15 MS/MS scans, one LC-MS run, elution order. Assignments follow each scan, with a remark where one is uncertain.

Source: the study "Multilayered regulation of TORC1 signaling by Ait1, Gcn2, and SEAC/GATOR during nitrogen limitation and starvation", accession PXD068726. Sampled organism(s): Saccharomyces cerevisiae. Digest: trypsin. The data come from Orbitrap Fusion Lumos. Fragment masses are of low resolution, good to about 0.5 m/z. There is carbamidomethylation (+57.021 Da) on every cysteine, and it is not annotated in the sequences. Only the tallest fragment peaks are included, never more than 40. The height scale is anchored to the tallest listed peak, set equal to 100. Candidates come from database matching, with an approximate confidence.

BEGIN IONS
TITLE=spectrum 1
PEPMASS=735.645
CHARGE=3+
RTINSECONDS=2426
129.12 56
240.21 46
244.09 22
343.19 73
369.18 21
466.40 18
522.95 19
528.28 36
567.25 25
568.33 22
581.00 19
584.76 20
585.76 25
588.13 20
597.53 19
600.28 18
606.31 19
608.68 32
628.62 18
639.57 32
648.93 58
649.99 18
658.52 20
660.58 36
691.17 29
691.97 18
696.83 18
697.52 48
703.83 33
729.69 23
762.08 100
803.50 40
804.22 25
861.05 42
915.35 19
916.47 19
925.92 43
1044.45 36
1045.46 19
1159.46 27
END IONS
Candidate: EKEDT(ph)PEHDEEEEGKPAR 99%
Assigned peaks: 343.19 y3+ | 369.18 b3-H2O+ | 522.95 y9++ | 528.28 y5+ | 648.93 y11++ | 729.69 p-H2O+++ | 762.08 y13++ | 803.50 y14-H3PO4++ | 861.05 y15-H3PO4++ | 915.35 y8+ | 1044.45 y9+ | 1045.46 y9+ iso1 | 1159.46 y10+

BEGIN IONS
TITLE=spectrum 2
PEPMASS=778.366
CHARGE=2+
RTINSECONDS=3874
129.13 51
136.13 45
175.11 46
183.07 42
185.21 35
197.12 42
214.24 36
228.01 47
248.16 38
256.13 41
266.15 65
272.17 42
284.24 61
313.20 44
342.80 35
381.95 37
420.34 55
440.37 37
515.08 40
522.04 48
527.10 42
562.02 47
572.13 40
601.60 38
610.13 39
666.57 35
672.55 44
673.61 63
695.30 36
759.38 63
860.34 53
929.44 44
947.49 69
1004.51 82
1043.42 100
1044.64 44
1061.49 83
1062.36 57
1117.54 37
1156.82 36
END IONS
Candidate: VT(ph)TINSTSANNTPR 90%; VTT(ph)INSTSANNTPR 10%
The doubt is over which residue is modified.
Assigned peaks (best match): 175.11 y1+ | 183.07 b2-H3PO4+ | 272.17 y2+ | 284.24 b3-H3PO4+ | 759.38 y7+ | 860.34 y8+ | 947.49 y9+ | 1061.49 y10+ | 1062.36 y10+ iso1

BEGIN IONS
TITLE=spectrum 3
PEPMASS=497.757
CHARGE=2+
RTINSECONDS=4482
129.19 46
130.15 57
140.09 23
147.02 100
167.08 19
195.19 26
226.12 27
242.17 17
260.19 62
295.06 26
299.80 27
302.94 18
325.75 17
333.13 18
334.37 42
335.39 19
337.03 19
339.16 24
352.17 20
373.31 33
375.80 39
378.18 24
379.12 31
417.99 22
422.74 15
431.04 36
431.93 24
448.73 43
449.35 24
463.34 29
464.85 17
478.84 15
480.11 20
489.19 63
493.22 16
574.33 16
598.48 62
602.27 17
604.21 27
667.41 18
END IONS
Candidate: QTS(ph)PQLLK 60%; QT(ph)SPQLLK 35%
The doubt is over which residue is modified.
Assigned peaks (best match): 129.19 y1-H2O+ | 147.02 y1+ | 242.17 y2-H2O+ | 260.19 y2+ | 299.80 y5++ | 334.37 y6-H3PO4++ | 373.31 y3+ | 379.12 b3-H2O+ | 448.73 p-H3PO4++ | 489.19 p-H2O++ | 598.48 y5+ | 604.21 b5-H2O+ | 667.41 y6-H3PO4+

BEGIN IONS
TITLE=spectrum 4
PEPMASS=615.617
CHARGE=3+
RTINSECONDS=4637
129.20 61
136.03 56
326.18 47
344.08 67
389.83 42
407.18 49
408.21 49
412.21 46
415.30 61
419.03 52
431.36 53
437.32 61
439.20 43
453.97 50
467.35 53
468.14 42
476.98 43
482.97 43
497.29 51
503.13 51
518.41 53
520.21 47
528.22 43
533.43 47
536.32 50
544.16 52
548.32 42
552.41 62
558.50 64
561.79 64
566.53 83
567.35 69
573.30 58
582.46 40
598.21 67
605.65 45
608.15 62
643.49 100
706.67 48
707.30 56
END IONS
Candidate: S(ph)PTKSSATNLAGM(ox)AEGAR 70%; SPTKS(ph)SATNLAGM(ox)AEGAR 5%; SPT(ph)KSSATNLAGM(ox)AEGAR 5%; something else 20%
The doubt is over which residue is modified.
Assigned peaks (best match): 503.13 y5+ or y10++ | 598.21 b12++ | 707.30 y7+

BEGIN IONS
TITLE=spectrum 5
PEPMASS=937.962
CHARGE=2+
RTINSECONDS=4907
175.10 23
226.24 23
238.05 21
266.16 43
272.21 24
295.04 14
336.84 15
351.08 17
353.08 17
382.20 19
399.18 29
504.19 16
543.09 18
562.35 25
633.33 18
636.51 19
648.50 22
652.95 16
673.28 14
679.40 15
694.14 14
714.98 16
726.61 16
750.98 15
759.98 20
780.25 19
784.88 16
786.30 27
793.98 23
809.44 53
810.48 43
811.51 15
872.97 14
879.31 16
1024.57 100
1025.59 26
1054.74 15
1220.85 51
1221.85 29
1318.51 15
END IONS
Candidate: STTPTS(ph)PVSQPSIISHR 45%; STT(ph)PTSPVSQPSIISHR 20%; S(ph)TTPTSPVSQPSIISHR 10%; ST(ph)TPTSPVSQPSIISHR 5%; something else 20%
The doubt is over which residue is modified.
Assigned peaks (best match): 175.10 y1+ | 272.21 b3-H2O+ | 295.04 y2-NH3+ | 382.20 y3-NH3+ | 399.18 y3+ | 562.35 y10++ | 809.44 y7+ | 1024.57 y9+ | 1025.59 y9+ iso1 | 1220.85 y11+ | 1221.85 y11+ iso1

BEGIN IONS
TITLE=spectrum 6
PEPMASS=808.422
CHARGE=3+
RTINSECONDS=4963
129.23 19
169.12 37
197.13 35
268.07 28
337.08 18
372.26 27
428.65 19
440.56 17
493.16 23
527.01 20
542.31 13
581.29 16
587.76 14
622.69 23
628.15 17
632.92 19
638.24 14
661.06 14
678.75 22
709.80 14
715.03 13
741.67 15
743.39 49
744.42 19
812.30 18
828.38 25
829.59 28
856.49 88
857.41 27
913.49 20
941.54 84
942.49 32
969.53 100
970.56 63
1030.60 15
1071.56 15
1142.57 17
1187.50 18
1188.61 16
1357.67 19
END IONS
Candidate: RNQSSLGLIPVASATSNTSS(ph)PKK 45%; RNQSSLGLIPVASATSNTS(ph)SPKK 10%; RNQSSLGLIPVASATS(ph)NTSSPKK 10%; RNQSSLGLIPVAS(ph)ATSNTSSPKK 5%; something else 30%
The doubt is over which residue is modified.
Assigned peaks (best match): 372.26 y3+ | 428.65 b8++ | 581.29 y12-H3PO4++ | 743.39 b7+ | 744.42 b7+ iso1 | 856.49 b8+ | 857.41 b8+ iso1 | 941.54 a9+ | 969.53 b9+ or y19++ | 1187.50 y11+ | 1188.61 y11+ iso1 | 1357.67 y13+

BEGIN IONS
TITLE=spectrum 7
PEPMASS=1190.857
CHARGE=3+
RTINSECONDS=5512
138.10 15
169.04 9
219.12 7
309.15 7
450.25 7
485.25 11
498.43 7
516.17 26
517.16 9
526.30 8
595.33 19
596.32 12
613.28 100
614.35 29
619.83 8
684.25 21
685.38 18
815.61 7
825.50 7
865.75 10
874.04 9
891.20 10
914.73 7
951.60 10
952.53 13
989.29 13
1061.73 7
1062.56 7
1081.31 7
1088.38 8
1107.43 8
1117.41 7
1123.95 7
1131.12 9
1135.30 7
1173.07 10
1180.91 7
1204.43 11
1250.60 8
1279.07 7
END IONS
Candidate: AM(ox)NT(ph)PEGKNESFHDNLSES(ph)QVQPAVAPPNTGK 15%; AM(ox)NT(ph)PEGKNESFHDNLS(ph)ESQVQPAVAPPNTGK 15%; AM(ox)NT(ph)PEGKNES(ph)FHDNLSESQVQPAVAPPNTGK 10%; AM(ox)NTPEGKNESFHDNLS(ph)ES(ph)QVQPAVAPPNTGK 5%; something else 55%
The doubt is over which residue is modified.
Assigned peaks (best match): 219.12 b2+ | 516.17 y5+ | 517.16 y5+ iso1 | 595.33 y6-H2O+ or b16-H3PO4+++ | 613.28 y6+ | 614.35 y6+ iso1 | 684.25 y7+ | 874.04 b22+++ or b23-H3PO4+++ | 951.60 y10+ | 1062.56 y11-NH3+ | 1123.95 b19-H2O++

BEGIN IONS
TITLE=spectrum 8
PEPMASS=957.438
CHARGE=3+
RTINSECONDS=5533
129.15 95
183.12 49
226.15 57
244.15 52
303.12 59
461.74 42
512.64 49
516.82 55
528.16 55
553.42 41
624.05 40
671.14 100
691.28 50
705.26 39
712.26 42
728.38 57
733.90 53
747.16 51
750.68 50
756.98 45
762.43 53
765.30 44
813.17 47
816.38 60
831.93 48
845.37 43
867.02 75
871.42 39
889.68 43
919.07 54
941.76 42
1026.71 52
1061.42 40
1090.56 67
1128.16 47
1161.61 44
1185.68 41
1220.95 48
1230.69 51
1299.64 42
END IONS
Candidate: no peptide assigned

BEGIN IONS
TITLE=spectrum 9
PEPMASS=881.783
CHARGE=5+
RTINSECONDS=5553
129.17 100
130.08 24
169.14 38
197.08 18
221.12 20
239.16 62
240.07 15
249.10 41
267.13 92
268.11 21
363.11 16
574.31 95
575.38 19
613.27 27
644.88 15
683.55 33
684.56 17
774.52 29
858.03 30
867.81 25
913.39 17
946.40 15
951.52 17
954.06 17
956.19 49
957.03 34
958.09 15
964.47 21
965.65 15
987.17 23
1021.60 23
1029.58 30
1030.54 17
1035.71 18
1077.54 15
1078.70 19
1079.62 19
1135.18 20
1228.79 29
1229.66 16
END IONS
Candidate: HEPYS(ph)QRFGS(ph)DTDDDDIDLKPVEGGKDPDNQSLPNSEK 35%; HEPYSQRFGS(ph)DT(ph)DDDDIDLKPVEGGKDPDNQSLPNSEK 15%; HEPYS(ph)QRFGSDT(ph)DDDDIDLKPVEGGKDPDNQSLPNSEK 15%; HEPY(ph)SQRFGS(ph)DTDDDDIDLKPVEGGKDPDNQSLPNSEK 10%; something else 25%
The doubt is over which residue is modified.
Assigned peaks (best match): 129.17 y1-H2O+ | 239.16 a2+ | 249.10 b2-H2O+ | 267.13 b2+ | 363.11 y3+ | 574.31 y5+ | 575.38 y5+ iso1 | 774.52 y7+ | 858.03 y16++ | 946.40 b25-H3PO4+++ | 956.19 y18++ or b15++ | 964.47 b16-H3PO4++ | 1078.70 b18-H3PO4++ | 1135.18 b19-H3PO4++ | 1228.79 y11+ | 1229.66 y11+ iso1

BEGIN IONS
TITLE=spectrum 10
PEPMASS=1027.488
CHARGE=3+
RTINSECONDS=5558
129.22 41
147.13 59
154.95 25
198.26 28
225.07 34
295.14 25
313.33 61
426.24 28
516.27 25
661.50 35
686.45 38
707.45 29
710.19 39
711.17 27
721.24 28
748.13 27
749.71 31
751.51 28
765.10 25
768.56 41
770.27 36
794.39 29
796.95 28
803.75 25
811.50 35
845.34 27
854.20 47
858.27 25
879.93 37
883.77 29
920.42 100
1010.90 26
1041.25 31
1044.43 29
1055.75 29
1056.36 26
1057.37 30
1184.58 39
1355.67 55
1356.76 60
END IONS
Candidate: HSQEQNSSSAKPSQIPTVSS(ph)PLGFEETK 45%; HSQEQNSSSAKPSQIPTVS(ph)SPLGFEETK 15%; HSQEQNSSSAKPS(ph)QIPTVSSPLGFEETK 15%; HSQEQNSSSAKPSQIPT(ph)VSSPLGFEETK 10%
The doubt is over which residue is modified.
Assigned peaks (best match): 129.22 y1-H2O+ | 147.13 y1+ | 225.07 b2+ | 710.19 y6+ | 721.24 b20+++ | 794.39 b7-NH3+ | 811.50 b7+ | 845.34 b16-H2O++ or b16-NH3++ | 854.20 b16++ | 920.42 y8+ | 1056.36 b10+ | 1184.58 b11+

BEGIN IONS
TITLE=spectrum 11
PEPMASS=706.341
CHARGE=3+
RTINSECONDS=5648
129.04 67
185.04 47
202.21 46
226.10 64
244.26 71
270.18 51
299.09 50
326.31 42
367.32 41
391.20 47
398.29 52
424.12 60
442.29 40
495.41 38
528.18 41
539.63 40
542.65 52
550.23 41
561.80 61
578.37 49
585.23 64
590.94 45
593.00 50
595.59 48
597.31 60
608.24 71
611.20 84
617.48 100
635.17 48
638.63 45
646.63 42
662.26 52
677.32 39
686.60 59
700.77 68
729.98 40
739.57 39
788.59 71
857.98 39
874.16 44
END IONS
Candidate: SSSLS(ph)PNMLHHIAGYPTPK 35%; S(ph)SSLSPNMLHHIAGYPTPK 25%; SS(ph)SLSPNMLHHIAGYPTPK 20%; SSS(ph)LSPNMLHHIAGYPTPK 10%
The doubt is over which residue is modified.
Assigned peaks (best match): 244.26 y2+ | 442.29 y4+ | 617.48 y11++ | 662.26 y6+ | 700.77 p-H2O+++ | 788.59 y14++

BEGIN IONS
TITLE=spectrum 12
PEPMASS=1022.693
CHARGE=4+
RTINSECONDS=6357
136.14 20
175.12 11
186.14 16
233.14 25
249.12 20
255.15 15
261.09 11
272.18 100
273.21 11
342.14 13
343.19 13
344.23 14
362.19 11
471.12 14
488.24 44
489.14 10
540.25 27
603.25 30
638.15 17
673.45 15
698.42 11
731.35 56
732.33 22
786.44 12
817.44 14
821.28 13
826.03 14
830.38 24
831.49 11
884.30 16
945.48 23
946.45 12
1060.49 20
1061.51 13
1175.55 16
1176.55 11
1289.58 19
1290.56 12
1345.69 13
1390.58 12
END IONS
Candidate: IYGKPVQEEDADIDNLPS(ph)DEEPYTNDDDVQDSEPR 85%; something else 15%
Assigned peaks: 136.14 imm(Y) | 175.12 y1+ | 249.12 a2+ | 255.15 y2-NH3+ | 272.18 y2+ | 488.24 y4+ | 489.14 y4+ iso1 | 603.25 y5+ | 673.45 b12++ | 731.35 y6+ | 732.33 y6+ iso1 | 786.44 b7+ | 826.03 y14++ | 830.38 y7+ | 831.49 y7+ iso1 | 945.48 y8+ | 946.45 y8+ iso1 | 1060.49 y9+ | 1061.51 y9+ iso1 | 1175.55 y10+ | 1176.55 y10+ iso1 | 1289.58 y11+ | 1290.56 y11+ iso1 | 1345.69 b12+ | 1390.58 y12+

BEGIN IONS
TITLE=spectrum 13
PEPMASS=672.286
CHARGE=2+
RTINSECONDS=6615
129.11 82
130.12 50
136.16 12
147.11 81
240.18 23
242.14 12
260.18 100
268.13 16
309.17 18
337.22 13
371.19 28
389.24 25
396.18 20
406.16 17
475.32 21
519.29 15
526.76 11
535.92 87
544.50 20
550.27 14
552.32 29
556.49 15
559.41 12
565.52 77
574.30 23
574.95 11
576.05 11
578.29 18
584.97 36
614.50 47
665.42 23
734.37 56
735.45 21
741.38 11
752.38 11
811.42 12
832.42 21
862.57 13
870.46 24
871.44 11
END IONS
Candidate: (ac)-S(ph)SSKS(ph)LYELK 55%; (ac)-SS(ph)SKS(ph)LYELK 25%; (ac)-S(ph)SS(ph)KSLYELK 5%
The doubt is over which residue is modified.
Assigned peaks (best match): 129.11 y1-H2O+ | 136.16 imm(Y) | 147.11 y1+ | 242.14 y2-H2O+ | 260.18 y2+ | 389.24 y3+ | 475.32 y8-H3PO4++ | 550.27 b9-H3PO4++ | 552.32 y4+ | 665.42 y5+ | 734.37 y6-H3PO4+ | 735.45 y6-H3PO4+ iso1 | 832.42 y6+ | 862.57 y7-H3PO4+

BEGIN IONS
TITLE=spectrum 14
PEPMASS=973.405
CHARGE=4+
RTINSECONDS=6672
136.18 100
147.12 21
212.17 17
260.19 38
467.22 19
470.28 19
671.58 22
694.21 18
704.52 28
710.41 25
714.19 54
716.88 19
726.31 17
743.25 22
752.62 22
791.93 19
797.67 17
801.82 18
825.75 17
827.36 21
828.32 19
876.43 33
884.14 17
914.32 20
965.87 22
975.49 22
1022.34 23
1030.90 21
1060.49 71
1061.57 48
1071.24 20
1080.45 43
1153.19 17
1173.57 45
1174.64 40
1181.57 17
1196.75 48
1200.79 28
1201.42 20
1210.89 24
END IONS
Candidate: EAEHMNDRSS(ph)SKS(ph)QDDDYYVSLLSPNEEEDIK 5%; EAEHMNDRS(ph)SSKS(ph)QDDDYYVSLLSPNEEEDIK 5%; EAEHMNDRSSS(ph)KS(ph)QDDDYYVSLLSPNEEEDIK 5%; EAEHMNDRSS(ph)S(ph)KSQDDDYYVSLLSPNEEEDIK 5%; something else 80%
The doubt is over which residue is modified.
Assigned peaks (best match): 136.18 imm(Y) | 147.12 y1+ | 260.19 y2+ | 467.22 b4+ | 694.21 b6-H2O+ | 752.62 b18+++ | 827.36 b7+ | 876.43 y7+ | 1022.34 y25+++ | 1060.49 y9+ | 1061.57 y9+ iso1 | 1173.57 y10+ | 1174.64 y10+ iso1

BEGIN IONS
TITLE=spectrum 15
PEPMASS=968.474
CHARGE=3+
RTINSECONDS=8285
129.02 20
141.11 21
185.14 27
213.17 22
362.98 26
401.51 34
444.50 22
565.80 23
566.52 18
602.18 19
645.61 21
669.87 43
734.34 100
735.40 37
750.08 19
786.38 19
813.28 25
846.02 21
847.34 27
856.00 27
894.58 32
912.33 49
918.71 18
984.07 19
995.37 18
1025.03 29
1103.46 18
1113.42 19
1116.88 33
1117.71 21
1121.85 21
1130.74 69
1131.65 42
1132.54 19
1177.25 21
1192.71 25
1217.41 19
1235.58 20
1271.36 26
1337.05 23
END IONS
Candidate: AVFNTGNVSGTSIVGSTT(ph)PDALPYGIER 30%; AVFNTGNVSGTSIVGST(ph)TPDALPYGIER 10%; AVFNTGNVSGTSIVGS(ph)TTPDALPYGIER 5%; AVFNTGNVS(ph)GTSIVGSTTPDALPYGIER 5%; something else 50%
The doubt is over which residue is modified.
Assigned peaks (best match): 565.80 y10++ | 734.34 y6+ | 735.40 y6+ iso1 | 786.38 b8-NH3+ | 847.34 y7+ | 918.71 y8+ | 1113.42 y10-NH3+ | 1130.74 y10+ | 1131.65 y10+ iso1 | 1177.25 y23-H2O++